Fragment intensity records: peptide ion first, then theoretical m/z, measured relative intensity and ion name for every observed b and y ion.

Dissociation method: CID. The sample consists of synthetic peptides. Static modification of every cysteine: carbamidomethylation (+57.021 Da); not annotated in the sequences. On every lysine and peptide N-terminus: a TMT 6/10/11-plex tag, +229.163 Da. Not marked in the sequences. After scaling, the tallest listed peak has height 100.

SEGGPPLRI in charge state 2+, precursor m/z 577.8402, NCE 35
```
288.203=3 = y2+
317.202=14 = b1+
401.287=1 = y3+
419.743=1 = y8++
446.245=59 = b2+
498.340=20 = y4+
503.266=17 = b3+
512.293=100 = b8++
560.288=83 = b4+
595.393=19 = y5+
652.414=10 = y6+
657.341=23 = b5+
709.436=90 = y7+
754.393=2 = b6+
838.478=20 = y8+
867.477=48 = b7+
```

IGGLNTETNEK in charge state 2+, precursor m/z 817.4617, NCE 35
```
343.254=6 = b1+
376.276=11 = y1+
400.276=4 = b2+
457.297=6 = b3+
505.318=4 = y2+
570.381=7 = b4+
589.317=2 = y8++
617.827=4 = y9++
619.361=5 = y3+
646.338=1 = y10++
684.424=8 = b5+
720.409=18 = y4+
785.472=100 = b6+
849.452=3 = y5+
914.514=11 = b7+
950.499=7 = y6+
1015.562=3 = b8+
1064.542=10 = y7+
1129.605=4 = b9+
1177.626=3 = y8+
1234.648=5 = y9+
1258.648=8 = b10+
1291.669=16 = y10+
```

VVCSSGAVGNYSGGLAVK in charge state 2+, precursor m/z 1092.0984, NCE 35
```
329.239=15 = b1+
376.276=77 = y1+
428.307=23 = b2+
475.344=31 = y2+
546.381=26 = y3+
569.327=8 = y9++
588.338=23 = b3+
647.372=8 = y11++
659.465=13 = y4+
675.370=23 = b4+
682.890=3 = y12++
711.401=3 = y13++
716.487=15 = y5+
754.917=18 = y14++
762.402=23 = b5+
773.508=23 = y6+
819.423=21 = b6+
860.540=46 = y7+
878.448=3 = y16++
890.460=51 = b7+
927.983=26 = y17++
989.529=82 = b8+
1023.604=26 = y8+
1046.550=44 = b9+
1137.646=15 = y9+
1160.593=28 = b10+
1194.668=100 = y10+
1293.736=36 = y11+
1323.656=28 = b11+
1364.774=18 = y12+
1410.688=13 = b12+
1421.795=21 = y13+
1467.710=3 = b13+
1508.827=26 = y14+
1524.731=10 = b14+
1595.859=33 = y15+
1637.815=26 = b15+
1708.853=23 = b16+
1755.890=51 = y16+
1807.921=62 = b17+
1854.958=18 = y17+
```

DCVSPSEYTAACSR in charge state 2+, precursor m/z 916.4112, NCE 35
```
345.197=31 = b1+
414.687=7 = y7++
422.182=5 = y3+
493.219=7 = y4+
505.228=48 = b2+
564.256=10 = y5+
604.296=45 = b3+
664.301=3 = y12++
665.304=12 = y6+
691.328=70 = b4+
788.381=3 = b5+
828.367=46 = y7+
875.413=15 = b6+
957.409=7 = y8+
1004.456=42 = b7+
1044.442=10 = y9+
1141.494=100 = y10+
1167.519=16 = b8+
1228.526=85 = y11+
1268.567=13 = b9+
1327.595=17 = y12+
1339.604=12 = b10+
1410.641=13 = b11+
1487.625=33 = y13+
1570.672=4 = b12+
1657.703=7 = b13+
```

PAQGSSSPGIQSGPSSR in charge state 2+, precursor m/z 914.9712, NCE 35
```
327.223=1 = b1+
398.260=28 = b2+
416.220=2 = y8++
446.236=7 = y4+
503.257=15 = y5+
526.319=41 = b3+
583.340=16 = b4+
590.289=22 = y6+
652.315=4 = y14++
670.372=25 = b5+
718.348=24 = y7+
757.404=36 = b6+
831.432=7 = y8+
844.436=79 = b7+
888.453=12 = y9+
941.489=1 = b8+
985.506=100 = y10+
998.510=21 = b9+
1072.538=33 = y11+
1111.594=44 = b10+
1159.570=29 = y12+
1239.653=36 = b11+
1246.602=22 = y13+
1303.624=67 = y14+
1326.685=16 = b12+
1383.707=15 = b13+
1431.682=21 = y15+
1502.719=14 = y16+
1567.791=3 = b15+
1654.823=14 = b16+
```

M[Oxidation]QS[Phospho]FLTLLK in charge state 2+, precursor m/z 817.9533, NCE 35
```
352.249=1 = y4++
376.276=97 = y1+
377.206=32 = b1+
489.360=58 = y2+
505.264=16 = b2+
602.444=43 = y3+
629.854=2 = y8++
672.263=4 = b3+
703.492=88 = y4+
932.415=35 = b5+
963.644=100 = y6+
1033.463=9 = b6+
1130.642=15 = y7+
1146.547=19 = b7+
1258.701=7 = y8+
1259.631=41 = b8+
```

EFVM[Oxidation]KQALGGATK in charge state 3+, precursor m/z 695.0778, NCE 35
```
605.382=33 = y4+
654.873=67 = b7++
662.403=100 = y5+
711.415=100 = b8++
775.488=67 = y6+
```

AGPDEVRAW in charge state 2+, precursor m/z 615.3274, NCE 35
```
205.097=5 = y1+
276.134=4 = y2+
301.207=15 = b1+
358.229=11 = b2+
432.235=5 = y3+
436.717=1 = y7++
455.282=3 = b3+
465.227=4 = y8++
477.764=51 = b7++
513.282=36 = b8++
531.304=83 = y4+
570.308=100 = b4+
660.346=73 = y5+
699.351=81 = b5+
775.373=2 = y6+
798.419=18 = b6+
872.426=11 = y7+
929.448=21 = y8+
```

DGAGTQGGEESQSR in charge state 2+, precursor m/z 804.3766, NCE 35
```
262.151=1 = y2+
345.197=51 = b1+
390.210=3 = y3+
402.219=16 = b2+
425.188=2 = y8++
473.256=19 = b3+
477.242=45 = y4+
530.277=12 = b4+
603.771=4 = y12++
606.284=47 = y5+
631.325=17 = b5+
632.282=7 = y13++
735.327=3 = y6+
759.383=45 = b6+
792.348=13 = y7+
816.405=13 = b7+
849.370=34 = y8+
873.426=13 = b8+
977.428=15 = y9+
1002.469=48 = b9+
1078.476=15 = y10+
1131.512=58 = b10+
1135.497=34 = y11+
1206.535=8 = y12+
1218.544=9 = b11+
1263.556=100 = y13+
1346.602=11 = b12+
1433.634=9 = b13+
```

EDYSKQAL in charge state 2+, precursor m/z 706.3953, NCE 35
```
331.198=6 = y3+
359.213=14 = b1+
474.240=80 = b2+
527.293=8 = y7++
541.300=23 = b5++
605.329=91 = b6++
637.303=10 = b3+
640.848=100 = b7++
688.456=19 = y4+
724.335=5 = b4+
775.488=15 = y5+
938.551=73 = y6+
1053.578=20 = y7+
1081.593=3 = b5+
```

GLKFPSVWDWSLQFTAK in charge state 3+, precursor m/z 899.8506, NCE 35
```
274.684=5 = y3++
376.276=10 = y1+
447.313=10 = y2+
452.805=5 = b4++
544.847=10 = b6++
548.361=20 = y3+
594.381=15 = b7++
687.421=10 = b8++
695.429=35 = y4+
744.934=100 = b9++
755.898=5 = y10++
757.534=5 = b3+
805.432=10 = y11++
823.488=35 = y5+
837.974=30 = b10++
881.490=45 = b11++
936.572=10 = y6+
938.032=15 = b12++
1002.061=55 = b13++
1023.604=15 = y7+
1075.596=20 = b14++
1126.119=5 = b15++
1187.755=5 = b7+
1209.683=20 = y8+
1324.710=5 = y9+
```

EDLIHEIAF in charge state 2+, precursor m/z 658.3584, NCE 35
```
419.237=14 = b5++
474.240=3 = b2+
483.758=83 = b6++
540.300=71 = b7++
575.819=100 = b8++
587.324=2 = b3+
616.309=3 = y5+
700.408=10 = b4+
837.467=5 = b5+
966.509=3 = b6+
```

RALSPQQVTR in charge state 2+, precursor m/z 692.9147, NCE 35
```
276.167=11 = y2+
316.180=3 = y5++
364.706=5 = y6++
375.235=9 = y3+
377.742=4 = b5++
386.271=42 = b1+
408.222=1 = y7++
441.772=12 = b6++
457.308=13 = b2+
464.764=6 = y8++
500.283=9 = y9++
503.294=13 = y4+
505.801=60 = b7++
555.335=46 = b8++
570.393=22 = b3+
605.859=63 = b9++
631.352=30 = y5+
657.424=99 = b4+
728.405=29 = y6+
754.477=11 = b5+
815.437=29 = y7+
882.536=16 = b6+
928.521=35 = y8+
999.558=100 = y9+
1010.594=17 = b7+
1109.663=18 = b8+
1210.711=53 = b9+
```

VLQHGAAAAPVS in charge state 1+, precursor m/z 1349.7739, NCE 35
```
442.323=3 = b2+
570.381=10 = b3+
707.440=14 = b4+
764.462=12 = b5+
780.400=3 = y9+
835.499=23 = b6+
906.536=36 = b7+
977.573=68 = b8+
1021.543=3 = y11+
1048.610=100 = b9+
1145.663=3 = b10+
1244.731=21 = b11+
```